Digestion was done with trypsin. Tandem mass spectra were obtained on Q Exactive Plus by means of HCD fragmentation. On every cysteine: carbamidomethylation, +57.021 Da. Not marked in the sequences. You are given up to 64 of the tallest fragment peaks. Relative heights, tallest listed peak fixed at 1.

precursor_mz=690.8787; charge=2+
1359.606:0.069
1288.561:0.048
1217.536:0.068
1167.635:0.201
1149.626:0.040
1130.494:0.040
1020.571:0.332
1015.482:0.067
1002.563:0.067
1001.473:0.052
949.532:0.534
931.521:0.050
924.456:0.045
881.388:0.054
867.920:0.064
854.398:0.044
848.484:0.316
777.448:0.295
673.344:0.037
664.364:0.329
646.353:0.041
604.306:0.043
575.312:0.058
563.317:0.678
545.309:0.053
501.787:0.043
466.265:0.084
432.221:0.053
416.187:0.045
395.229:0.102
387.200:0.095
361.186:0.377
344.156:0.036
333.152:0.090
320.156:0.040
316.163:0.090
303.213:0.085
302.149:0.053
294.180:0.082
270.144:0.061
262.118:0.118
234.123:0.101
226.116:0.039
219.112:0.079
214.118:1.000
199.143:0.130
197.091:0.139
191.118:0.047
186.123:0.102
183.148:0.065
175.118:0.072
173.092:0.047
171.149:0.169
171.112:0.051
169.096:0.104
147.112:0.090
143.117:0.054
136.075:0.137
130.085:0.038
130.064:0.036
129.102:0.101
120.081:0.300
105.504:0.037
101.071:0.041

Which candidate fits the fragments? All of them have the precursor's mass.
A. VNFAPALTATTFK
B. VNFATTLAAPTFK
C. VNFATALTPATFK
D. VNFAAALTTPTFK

(C)

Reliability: 0.99
Peaks accounted for:
  120.08 Imm-F
  129.10 y1-H2O
  130.09 y1-NH3
  147.11 y1
  169.10 PA internal
  173.09 AT internal
  186.12 a2
  191.12 FA-CO internal
  197.09 b2-NH3
  214.12 b2
  219.11 FA internal
  234.12 NF-CO internal
  262.12 NF internal
  270.14 TPA internal
  294.18 y2
  333.15 NFA internal
  344.16 b3-NH3
  361.19 b3
  395.23 y3
  432.22 b4
  466.27 y4
  501.79 y10-H2O++
  545.31 y5-H2O
  563.32 y5
  575.31 y11-H2O++
  604.31 b6
  646.35 y6-H2O
  664.36 y6
  777.45 y7
  848.48 y8
  931.52 y9-H2O
  949.53 y9
  1002.56 y10-H2O
  1020.57 y10
  1149.63 y11-H2O
  1167.64 y11